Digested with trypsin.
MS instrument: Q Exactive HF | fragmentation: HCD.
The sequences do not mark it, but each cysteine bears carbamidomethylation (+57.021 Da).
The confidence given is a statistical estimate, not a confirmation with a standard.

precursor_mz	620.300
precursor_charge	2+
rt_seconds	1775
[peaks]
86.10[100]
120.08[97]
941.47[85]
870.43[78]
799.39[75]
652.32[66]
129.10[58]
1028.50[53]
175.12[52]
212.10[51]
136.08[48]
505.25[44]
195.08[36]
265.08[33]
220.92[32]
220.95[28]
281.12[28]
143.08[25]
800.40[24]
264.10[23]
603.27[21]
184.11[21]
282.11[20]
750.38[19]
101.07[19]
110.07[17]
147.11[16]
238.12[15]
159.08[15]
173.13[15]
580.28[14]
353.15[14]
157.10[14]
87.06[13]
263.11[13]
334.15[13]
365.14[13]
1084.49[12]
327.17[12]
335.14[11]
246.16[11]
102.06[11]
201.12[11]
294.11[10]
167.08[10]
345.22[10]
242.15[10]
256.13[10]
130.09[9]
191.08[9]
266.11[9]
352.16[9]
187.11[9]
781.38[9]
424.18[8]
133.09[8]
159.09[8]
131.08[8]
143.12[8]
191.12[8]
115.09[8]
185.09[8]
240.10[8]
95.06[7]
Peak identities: 120.08: imm(F), 941.47: y8, 870.43: y7, 799.39: y6, 652.32: y5, 1028.50: y9, 175.12: y1, 212.10: b2, 505.25: y4, 195.08: b2-NH3, 281.12: b3-H2O, 143.08: int(AA), 184.11: a2, 282.11: b3-NH3, 238.12: int(PSA-H2O), 159.08: int(SA), 353.15: b4-NH3, 157.10: int(PS-CO), 87.06: a1, 327.17: int(PSAA), 246.16: y2, 167.08: int(PS-H2O), 345.22: y3, 256.13: int(PSA), 352.16: b4-H2O, 424.18: b5-NH3, 131.08: int(SA-CO), 115.09: int(AA-CO), 185.09: int(PS)
Likeliest peptide: NPSAAFFCVAR
Probability: 99%
Elemental formula: C55H82N16O15S